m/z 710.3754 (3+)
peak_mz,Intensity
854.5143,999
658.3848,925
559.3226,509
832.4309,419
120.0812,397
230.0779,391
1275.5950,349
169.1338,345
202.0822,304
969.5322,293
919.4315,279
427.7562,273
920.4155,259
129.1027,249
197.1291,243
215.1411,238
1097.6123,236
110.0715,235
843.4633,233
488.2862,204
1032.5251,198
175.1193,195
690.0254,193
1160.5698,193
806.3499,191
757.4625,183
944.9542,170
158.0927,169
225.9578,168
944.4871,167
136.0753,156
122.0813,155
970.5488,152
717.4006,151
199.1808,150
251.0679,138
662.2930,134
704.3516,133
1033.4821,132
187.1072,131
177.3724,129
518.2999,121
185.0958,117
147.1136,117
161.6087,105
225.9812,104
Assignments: [(110.0715, "imm H"), (158.0927, "y1-NH3"), (169.1338, "internal-PV-CO"), (175.1193, "y1"), (197.1291, "internal-PV"), (202.0822, "a2"), (230.0779, "b2"), (427.7562, "y8(2+)"), (488.2862, "y4"), (559.3226, "y5"), (658.3848, "y6"), (717.4006, "y13-H2O(2+)"), (757.4625, "y7"), (806.3499, "b7"), (843.4633, "y15(2+)"), (854.5143, "y8"), (919.4315, "b8"), (969.5322, "y9"), (1032.5251, "b9"), (1097.6123, "y10"), (1160.5698, "b10"), (1275.5950, "b11")]
Top hit: [Carbamidomethyl]-GDVDPHQLLQDPVVAEIAR [toss-up, 55%]; or GD[Carbamidomethyl]VDPHQLLQDPVVAEIAR [long shot, 10%]
Too few site-determining ions to place the modification firmly.
Neutral mass: 2128.104 Da

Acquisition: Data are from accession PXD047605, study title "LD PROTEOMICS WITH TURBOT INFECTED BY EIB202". Taxonomy: Scophthalmus maximus. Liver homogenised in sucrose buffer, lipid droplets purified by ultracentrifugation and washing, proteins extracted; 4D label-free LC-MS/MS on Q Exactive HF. The sample: material: liver lipid droplets; time: 48 hours post-injection; treatment: PBS injection (control). Proteolytic enzyme: trypsin. The measurements used Q Exactive HF as the mass spectrometer and HCD for fragmentation.